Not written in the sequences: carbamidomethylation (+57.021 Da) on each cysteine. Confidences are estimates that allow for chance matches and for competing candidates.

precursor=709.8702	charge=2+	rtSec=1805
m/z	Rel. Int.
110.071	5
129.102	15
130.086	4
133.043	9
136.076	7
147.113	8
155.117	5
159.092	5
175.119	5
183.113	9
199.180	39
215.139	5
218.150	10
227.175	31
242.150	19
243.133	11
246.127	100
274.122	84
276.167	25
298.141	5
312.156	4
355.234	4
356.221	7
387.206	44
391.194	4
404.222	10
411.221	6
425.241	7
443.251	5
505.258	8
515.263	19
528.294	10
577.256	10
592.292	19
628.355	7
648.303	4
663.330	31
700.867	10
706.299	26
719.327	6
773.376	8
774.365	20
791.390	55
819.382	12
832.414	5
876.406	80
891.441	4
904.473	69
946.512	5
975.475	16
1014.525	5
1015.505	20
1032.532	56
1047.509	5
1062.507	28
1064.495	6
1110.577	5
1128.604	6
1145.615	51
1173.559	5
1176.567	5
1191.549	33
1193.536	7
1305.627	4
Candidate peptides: {"CLLQIQASTGEAK": 0.99}
Chemical formula: C59H103N17O21S; Calculated mass: 1417.7235 Da; Mass error: +1.6 ppm; Order not shown by the fragments: C1-L2, T9-E11
Assigned peaks:
ion	m/z
y1-H2O	129.10
y1-NH3	130.09
a1	133.04
y1	147.11
y2	218.15
internal-LQ	242.15
a2	246.13
b2	274.12
internal-LLQ	355.23
b3	387.21
y5	505.26
b4	515.26
y6	592.29
b5	628.36
y7	663.33
precursor-H2O++	700.87
y8-H2O	773.38
y8-NH3	774.37
y8	791.39
y9	904.47
y10-H2O	1014.53
y10	1032.53
y11	1145.62
Further peaks fit a co-eluting peptide: ILESVGIEADDTR (2+), giving y1 175.12, b2 227.18, y2 276.17, y3 391.19, b4 443.25, y5 577.26, y6 706.30, y7 819.38, y8 876.41, y9 975.48, y10 1062.51, y11 1191.55

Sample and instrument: The origin of the sample is Scophthalmus maximus. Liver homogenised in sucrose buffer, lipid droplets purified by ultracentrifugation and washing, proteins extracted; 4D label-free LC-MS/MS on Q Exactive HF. Experimental condition: material: liver lipid droplets; time: 48 hours post-injection; treatment: PBS injection (control). Proteolysis was carried out with trypsin. Peptides were fragmented with HCD and the spectra were recorded on Q Exactive HF.